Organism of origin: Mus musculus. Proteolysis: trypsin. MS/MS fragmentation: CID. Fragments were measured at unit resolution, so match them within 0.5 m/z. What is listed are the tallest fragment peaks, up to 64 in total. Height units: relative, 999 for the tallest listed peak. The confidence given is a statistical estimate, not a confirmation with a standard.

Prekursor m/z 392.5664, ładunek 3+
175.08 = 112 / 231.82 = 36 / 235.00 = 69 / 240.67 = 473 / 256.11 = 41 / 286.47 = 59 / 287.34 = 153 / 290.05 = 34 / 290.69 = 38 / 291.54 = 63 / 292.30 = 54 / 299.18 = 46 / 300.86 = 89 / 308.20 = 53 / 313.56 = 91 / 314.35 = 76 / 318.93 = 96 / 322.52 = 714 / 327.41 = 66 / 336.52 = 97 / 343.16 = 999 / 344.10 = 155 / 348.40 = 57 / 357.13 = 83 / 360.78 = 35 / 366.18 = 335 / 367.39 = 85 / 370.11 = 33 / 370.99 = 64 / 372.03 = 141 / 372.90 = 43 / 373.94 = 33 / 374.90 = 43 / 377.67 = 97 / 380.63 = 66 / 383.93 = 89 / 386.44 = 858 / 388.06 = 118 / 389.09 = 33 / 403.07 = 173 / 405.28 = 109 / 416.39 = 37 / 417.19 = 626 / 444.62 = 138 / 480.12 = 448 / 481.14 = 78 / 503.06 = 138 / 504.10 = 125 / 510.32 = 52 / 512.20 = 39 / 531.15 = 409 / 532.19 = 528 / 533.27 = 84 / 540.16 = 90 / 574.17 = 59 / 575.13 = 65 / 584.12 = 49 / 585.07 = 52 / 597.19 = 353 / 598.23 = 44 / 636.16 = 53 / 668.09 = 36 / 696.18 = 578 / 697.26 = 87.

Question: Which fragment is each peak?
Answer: 175.08 = y1; 343.16 = y3; 480.12 = y4; 240.67 = y4 2+; 636.16 = y6; 318.93 = y6 2+; 403.07 = y8 2+; 372.03 = b2; 540.16 = b4; 597.19 = b5; 696.18 = b6; 417.19 = b7 2+; 386.44 = precursor-H2O 3+; 372.90 = b2 13C; 481.14 = y4 13C; 598.23 = b5 13C; 697.26 = b6 13C

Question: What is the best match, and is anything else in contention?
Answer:
  [+229.1629]-AAPAGVHPAR (99%)

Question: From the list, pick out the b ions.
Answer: b2, b4, b5, b6 and b7.